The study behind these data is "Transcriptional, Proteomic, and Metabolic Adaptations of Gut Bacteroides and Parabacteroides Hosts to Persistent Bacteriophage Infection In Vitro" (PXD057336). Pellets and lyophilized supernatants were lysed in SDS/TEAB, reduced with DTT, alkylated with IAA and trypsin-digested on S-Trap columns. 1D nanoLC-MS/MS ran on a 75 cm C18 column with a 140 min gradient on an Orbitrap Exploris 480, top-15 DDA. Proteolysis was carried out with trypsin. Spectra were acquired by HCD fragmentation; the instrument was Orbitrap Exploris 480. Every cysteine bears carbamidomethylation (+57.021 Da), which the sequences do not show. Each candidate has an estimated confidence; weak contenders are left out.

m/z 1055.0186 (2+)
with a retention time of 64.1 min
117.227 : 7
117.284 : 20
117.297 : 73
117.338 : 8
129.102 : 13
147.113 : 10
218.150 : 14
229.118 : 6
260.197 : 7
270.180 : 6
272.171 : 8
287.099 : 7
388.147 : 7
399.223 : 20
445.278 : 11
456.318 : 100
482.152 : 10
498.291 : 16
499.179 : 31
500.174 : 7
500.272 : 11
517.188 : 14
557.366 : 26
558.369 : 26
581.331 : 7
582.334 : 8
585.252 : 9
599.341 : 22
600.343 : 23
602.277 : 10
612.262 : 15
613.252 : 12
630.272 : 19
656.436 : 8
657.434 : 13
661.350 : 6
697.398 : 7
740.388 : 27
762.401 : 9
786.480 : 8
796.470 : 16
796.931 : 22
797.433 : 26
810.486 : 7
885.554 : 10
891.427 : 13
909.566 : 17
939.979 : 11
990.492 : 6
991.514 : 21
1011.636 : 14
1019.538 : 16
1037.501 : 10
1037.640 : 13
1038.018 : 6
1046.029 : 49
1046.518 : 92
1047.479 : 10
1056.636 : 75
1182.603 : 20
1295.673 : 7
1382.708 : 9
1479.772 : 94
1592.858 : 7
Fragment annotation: y1 147.113 | y2 218.150 | y5 445.278 | y7 661.350 | y8 762.401 | y10 1019.538 | y11 1182.603 | y12 1295.673 | y13 1382.708 | y14 1479.772 | y14 2+ 740.388 | y15 1592.858 | y15 2+ 796.931 | y18 2+ 939.979 | y19 2+ 990.492 | b5 517.188 | b6 630.272 | y1-H2O 129.102 | b5-H2O 499.179 | b6-H2O 612.262 | b6-NH3 613.252 | a6 602.277 | prec-H2O 2+ 1046.029 | prec-NH3 2+ 1046.518 | internal DL 229.118 | internal GND 287.099 | internal TGND 388.147 | y15 2+ iso1 797.433
Peptide matches: {"ETGNDLPSLYKETSEGGLAK": 0.99}
PTMs: none
Chemical formula: C90H145N23O35
Theoretical neutral mass: 2108.0273 Da
Intensity explained: 46%
Backbone bonds with an ion: 13 of 19
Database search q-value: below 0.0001
Order taken from the database: G3-D5, K11-E12, S14-E15, G16-L18